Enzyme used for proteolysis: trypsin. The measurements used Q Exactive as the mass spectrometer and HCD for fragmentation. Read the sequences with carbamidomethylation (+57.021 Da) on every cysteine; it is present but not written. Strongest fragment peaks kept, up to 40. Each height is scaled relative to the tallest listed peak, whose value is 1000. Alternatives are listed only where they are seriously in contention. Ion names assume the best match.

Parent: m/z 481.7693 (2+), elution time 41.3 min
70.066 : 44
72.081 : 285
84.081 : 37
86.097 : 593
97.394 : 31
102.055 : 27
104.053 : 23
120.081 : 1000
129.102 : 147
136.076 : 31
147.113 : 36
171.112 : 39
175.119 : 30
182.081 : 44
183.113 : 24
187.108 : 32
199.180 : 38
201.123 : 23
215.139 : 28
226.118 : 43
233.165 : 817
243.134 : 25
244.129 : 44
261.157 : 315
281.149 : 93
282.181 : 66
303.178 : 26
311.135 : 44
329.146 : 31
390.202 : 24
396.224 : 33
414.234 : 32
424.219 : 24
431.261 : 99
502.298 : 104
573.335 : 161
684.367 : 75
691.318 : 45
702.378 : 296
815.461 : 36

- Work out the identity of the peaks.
  147.113 → y1 +K
431.261 → y4 +GIN
502.298 → y5 +A
573.335 → y6 +A
815.461 → y8 +LE
261.157 → b2 +FL
390.202 → b3 +E
702.378 → b7
129.102 → y1-18
244.129 → y2-17
414.234 → y4-17
684.367 → b7-18
233.165 → a2
171.112 → int. GI
215.139 → int. LE-28
243.134 → int. LE
329.146 → int. EAAG
84.081 → K-17 immonium
86.097 → L/I immonium
102.055 → E immonium
120.081 → F immonium

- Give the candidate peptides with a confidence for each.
  FLEAAGINK (secure, 99%)